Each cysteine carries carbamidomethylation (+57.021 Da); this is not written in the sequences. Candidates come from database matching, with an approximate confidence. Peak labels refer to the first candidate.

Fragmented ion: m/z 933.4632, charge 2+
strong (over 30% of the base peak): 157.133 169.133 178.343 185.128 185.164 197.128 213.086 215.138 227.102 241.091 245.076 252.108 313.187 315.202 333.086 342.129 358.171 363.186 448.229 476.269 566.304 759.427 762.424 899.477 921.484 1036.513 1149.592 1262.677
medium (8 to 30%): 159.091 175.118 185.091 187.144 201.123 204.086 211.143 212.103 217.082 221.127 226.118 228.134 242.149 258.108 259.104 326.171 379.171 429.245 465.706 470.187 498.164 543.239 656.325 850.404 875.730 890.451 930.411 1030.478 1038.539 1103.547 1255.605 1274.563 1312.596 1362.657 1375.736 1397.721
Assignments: 363.186 (y3); 476.269 (y4); 921.484 (y9); 1036.513 (y10); 1149.592 (y11); 1262.677 (y12); 333.086 (b3)
Candidate sequences: {"GCDASILLDSSGTIISEK": "90%"}
Modified residues: only the fixed ones; Calculated monoisotopic mass: 1864.9088 Da; Precursor error: +1.6 ppm; Intensity explained: 16%; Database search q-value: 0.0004; Order not shown by the fragments: G1-D3, A4-I6, S10-I14, S16-K18

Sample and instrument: Sampled organism(s): Arabidopsis thaliana. Sample conditions: material: whole seedlings; time: 11 days old. Digest: trypsin. Instrument = Orbitrap Fusion Lumos; fragmentation = HCD.